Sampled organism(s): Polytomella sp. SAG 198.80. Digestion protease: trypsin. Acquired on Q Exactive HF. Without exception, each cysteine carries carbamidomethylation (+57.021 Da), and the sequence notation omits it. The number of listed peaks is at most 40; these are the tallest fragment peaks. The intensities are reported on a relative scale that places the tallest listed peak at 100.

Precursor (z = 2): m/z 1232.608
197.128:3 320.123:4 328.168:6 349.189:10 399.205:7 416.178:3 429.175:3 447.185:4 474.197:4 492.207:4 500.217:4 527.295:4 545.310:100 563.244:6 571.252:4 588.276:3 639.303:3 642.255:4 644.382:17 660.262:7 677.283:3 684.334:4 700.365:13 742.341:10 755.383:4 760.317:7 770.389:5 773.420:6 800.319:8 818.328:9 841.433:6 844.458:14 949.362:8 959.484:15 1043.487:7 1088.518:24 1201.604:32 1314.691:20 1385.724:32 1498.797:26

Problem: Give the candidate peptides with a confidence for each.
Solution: FGDTAANTGMLALLEDAEVPVMAK, probability 99%

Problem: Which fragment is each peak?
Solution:
197.128	int VP
320.123	b3
328.168	int PVM
349.189	y3
399.205	int PVMA
474.197	b5-H2O
492.207	b5
545.310	y5
563.244	b6
644.382	y6
660.262	b7-NH3
677.283	b7
760.317	b8-H2O
773.420	y7
818.328	b9-NH3
844.458	y8
949.362	b10-NH3
959.484	y9
1088.518	y10
1201.604	y11
1314.691	y12
1385.724	y13

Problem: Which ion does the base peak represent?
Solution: m/z 545.310: y5, the last 5 residues (PVMAK), charge 1+.

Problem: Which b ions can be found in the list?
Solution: b3, b5, b6 and b7.

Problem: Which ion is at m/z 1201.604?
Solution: It is y11 at m/z 1201.604: the last 11 residues (LEDAEVPVMAK), charge 1+.

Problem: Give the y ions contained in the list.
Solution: y3, y5, y6, y7, y8, y9, y10, y11, y12 and y13.